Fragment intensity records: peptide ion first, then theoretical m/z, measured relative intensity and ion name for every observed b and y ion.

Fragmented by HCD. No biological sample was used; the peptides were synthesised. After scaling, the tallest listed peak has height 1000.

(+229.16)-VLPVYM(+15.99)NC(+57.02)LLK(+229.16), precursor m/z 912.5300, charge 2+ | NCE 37
1) 329.24	1000 [b1]
2) 376.28	380 [y1]
3) 442.32	780 [b2]
4) 489.36	210 [y2]
5) 539.38	60 [b3]
6) 602.44	110 [y3]
7) 638.44	180 [b4]
8) 691.87	10 [y9^2]
9) 762.47	110 [y4]
10) 801.51	110 [b5]
11) 876.52	130 [y5]
12) 948.54	10 [b6]
13) 1023.55	20 [y6]
14) 1186.62	20 [y7]
15) 1382.74	40 [y9]
16) 1495.82	10 [y10]

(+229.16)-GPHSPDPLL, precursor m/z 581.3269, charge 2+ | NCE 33
1) 245.19	60 [y2]
2) 287.19	30 [b1]
3) 304.67	220 [b4^2]
4) 342.24	310 [y3]
5) 353.20	30 [b5^2]
6) 384.24	10 [b2]
7) 410.71	1000 [b6^2]
8) 457.27	20 [y4]
9) 459.24	410 [b7^2]
10) 515.78	250 [b8^2]
11) 521.30	210 [b3]
12) 554.32	70 [y5]
13) 608.34	320 [b4]
14) 641.35	30 [y6]
15) 820.42	480 [b6]

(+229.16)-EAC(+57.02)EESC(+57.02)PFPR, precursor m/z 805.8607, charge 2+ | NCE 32
1) 175.12	817 [y1]
2) 272.17	476 [y2]
3) 359.21	866 [b1]
4) 430.25	524 [b2]
5) 516.29	537 [y4]
6) 590.28	293 [b3]
7) 676.32	183 [y5]
8) 719.32	463 [b4]
9) 763.36	683 [y6]
10) 848.37	671 [b5]
11) 892.40	549 [y7]
12) 935.40	354 [b6]
13) 1021.44	183 [y8]
14) 1095.43	1000 [b7]
15) 1181.47	378 [y9]
16) 1252.51	963 [y10]
17) 1339.55	585 [b9]
18) 1436.60	146 [b10]

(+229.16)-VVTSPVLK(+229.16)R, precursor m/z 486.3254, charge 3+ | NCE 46
1) 175.12	1000 [y1]
2) 266.69	20 [y2^2]
3) 329.24	920 [b1]
4) 421.29	150 [y5^2]
5) 428.31	600 [b2]
6) 464.81	100 [y6^2]
7) 529.35	570 [b3]
8) 532.38	50 [y2]
9) 564.87	140 [y8^2]
10) 616.39	760 [b4]
11) 645.46	40 [y3]
12) 713.44	30 [b5]
13) 744.53	50 [y4]
14) 812.51	120 [b6]
15) 841.58	230 [y5]
16) 925.59	40 [b7]
17) 928.61	120 [y6]
18) 1029.66	180 [y7]
19) 1128.73	130 [y8]

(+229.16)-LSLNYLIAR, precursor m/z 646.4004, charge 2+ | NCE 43
1) 175.12	990 [y1]
2) 246.16	180 [y2]
3) 343.25	340 [b1]
4) 359.24	110 [y3]
5) 430.29	330 [b2]
6) 472.32	90 [y4]
7) 543.37	220 [b3]
8) 635.39	80 [y5]
9) 657.41	1000 [b4]
10) 749.43	80 [y6]
11) 820.48	590 [b5]
12) 862.51	60 [y7]
13) 933.56	240 [b6]
14) 949.55	230 [y8]
15) 1046.64	40 [b7]

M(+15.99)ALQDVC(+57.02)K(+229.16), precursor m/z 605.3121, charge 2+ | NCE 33
1) 219.08	720 [b2]
2) 332.16	700 [b3]
3) 376.28	380 [y1]
4) 439.73	60 [y5^2]
5) 460.22	40 [b4]
6) 496.28	40 [y6^2]
7) 536.31	1000 [y2]
8) 575.25	90 [b5]
9) 635.37	470 [y3]
10) 674.32	40 [b6]
11) 750.40	870 [y4]
12) 878.46	710 [y5]
13) 991.54	180 [y6]
14) 1062.58	40 [y7]

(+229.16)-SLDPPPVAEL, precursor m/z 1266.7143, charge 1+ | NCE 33
1) 317.20	60 [b1]
2) 430.29	50 [b2]
3) 528.30	40 [y5]
4) 545.31	1000 [b3]
5) 625.36	210 [y6]
6) 642.37	70 [b4]
7) 722.41	310 [y7]
8) 739.42	30 [b5]
9) 935.54	20 [b7]
10) 1006.58	10 [b8]
11) 1135.62	10 [b9]

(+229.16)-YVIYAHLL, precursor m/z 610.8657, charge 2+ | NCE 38
1) 132.10	20 [y1]
2) 245.19	70 [y2]
3) 382.24	70 [y3]
4) 393.23	140 [b1]
5) 488.78	140 [b6^2]
6) 492.30	260 [b2]
7) 545.32	30 [b7^2]
8) 605.39	490 [b3]
9) 768.45	650 [b4]
10) 839.49	1000 [b5]

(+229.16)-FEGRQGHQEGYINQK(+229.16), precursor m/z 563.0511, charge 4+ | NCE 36
1) 252.67	20 [y2^2]
2) 309.69	30 [y3^2]
3) 360.21	20 [b4^2]
4) 376.28	490 [y1]
5) 377.24	10 [b1]
6) 390.54	110 [b8^3]
7) 433.55	150 [b9^3]
8) 452.56	520 [b10^3]
9) 452.75	30 [b6^2]
10) 504.33	310 [y2]
11) 506.28	70 [b2]
12) 506.91	60 [b11^3]
13) 521.28	410 [b7^2]
14) 562.97	50 [y12^3]
15) 563.30	140 [b3]
16) 582.62	10 [b13^3]
17) 585.30	180 [b8^2]
18) 618.38	600 [y3]
19) 649.83	200 [b9^2]
20) 678.34	1000 [b10^2]
21) 719.40	10 [b4]
22) 731.46	70 [y4]
23) 759.87	890 [b11^2]
24) 765.90	10 [y11^2]
25) 816.41	110 [b12^2]
26) 873.43	80 [b13^2]
27) 904.48	10 [b6]
28) 951.55	10 [y6]
29) 1041.54	10 [b7]

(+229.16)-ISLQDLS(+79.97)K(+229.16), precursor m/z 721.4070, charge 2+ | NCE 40
1) 343.25	990 [b1]
2) 376.28	580 [y1]
3) 430.29	1000 [b2]
4) 543.37	370 [b3]
5) 671.43	340 [b4]
6) 786.46	970 [b5]
7) 899.54	130 [b6]

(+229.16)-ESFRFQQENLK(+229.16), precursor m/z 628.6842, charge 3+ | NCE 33
1) 375.21	333 [b4^2]
2) 376.28	1000 [y1]
3) 489.36	667 [y2]
4) 603.40	1000 [y3]
5) 641.32	667 [b8^2]
6) 698.35	333 [b9^2]
7) 763.42	667 [y10^2]